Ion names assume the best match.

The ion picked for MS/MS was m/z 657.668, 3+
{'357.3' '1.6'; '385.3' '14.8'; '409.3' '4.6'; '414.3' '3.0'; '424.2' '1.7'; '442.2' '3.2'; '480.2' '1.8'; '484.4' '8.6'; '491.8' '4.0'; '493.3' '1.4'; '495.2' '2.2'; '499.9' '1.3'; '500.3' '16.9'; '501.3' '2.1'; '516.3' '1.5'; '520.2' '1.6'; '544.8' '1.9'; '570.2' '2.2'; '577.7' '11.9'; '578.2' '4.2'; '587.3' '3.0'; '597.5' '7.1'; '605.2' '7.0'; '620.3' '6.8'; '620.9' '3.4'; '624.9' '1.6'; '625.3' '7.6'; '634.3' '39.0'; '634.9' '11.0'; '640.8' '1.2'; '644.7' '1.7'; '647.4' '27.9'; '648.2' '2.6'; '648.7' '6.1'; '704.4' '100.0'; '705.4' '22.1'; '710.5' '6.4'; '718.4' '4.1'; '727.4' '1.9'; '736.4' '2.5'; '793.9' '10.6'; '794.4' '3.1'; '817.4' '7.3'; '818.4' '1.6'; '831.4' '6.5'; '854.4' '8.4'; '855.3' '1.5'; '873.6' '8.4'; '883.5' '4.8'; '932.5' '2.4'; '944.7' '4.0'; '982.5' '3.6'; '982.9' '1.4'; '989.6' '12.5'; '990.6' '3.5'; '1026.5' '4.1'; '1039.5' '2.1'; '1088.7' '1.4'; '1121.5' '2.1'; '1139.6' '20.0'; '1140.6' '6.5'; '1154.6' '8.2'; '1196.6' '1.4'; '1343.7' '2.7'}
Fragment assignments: 385.3 y3 +PLR; 500.3 y4 +D; 647.4 y5 +F; 704.4 y6 +G; 817.4 y7 +I; 409.3 y7^2; 932.5 y8 +D; 989.6 y9 +G; 495.2 y9^2; 873.6 y17^2; 493.3 b5; 883.5 b9; 442.2 b9^2; 982.5 b10 +V; 491.8 b10^2; 1039.5 b11 +G; 1154.6 b12 +D; 577.7 b12^2; 634.3 b13^2 +I; 736.4 b15^2 +GF; 793.9 b16^2 +D; 625.3 b13-H2O^2; 501.3 y4 M+1; 648.2 y5 M+1; 705.4 y6 M+1; 818.4 y7 M+1; 990.6 y9 M+1
Candidate sequences:
* KPPGLDGSMVGDIGFDPLR (prob. 99%)
Elemental formula: C87H139N23O27S
Calculated mass: 1969.9931 Da
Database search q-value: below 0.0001
From protein: Uncharacterized protein (AB1Y20_020976, A0AB34JJ29)
Position in protein: 44-62
Residues the ladder does not order: K1-P2, P3-L5, D6-M9, P17-R19

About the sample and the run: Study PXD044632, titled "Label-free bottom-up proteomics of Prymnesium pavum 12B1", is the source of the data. The sample was sourced from Prymnesium parvum. Sample details: strain: 12B1; material: lyophilized cell pellet; extract: tryptic peptides (urea/SDS lysate). The protease here was trypsin. MS/MS on Orbitrap Fusion, fragmentation by CID. Fragment m/z values are accurate only to about 0.5.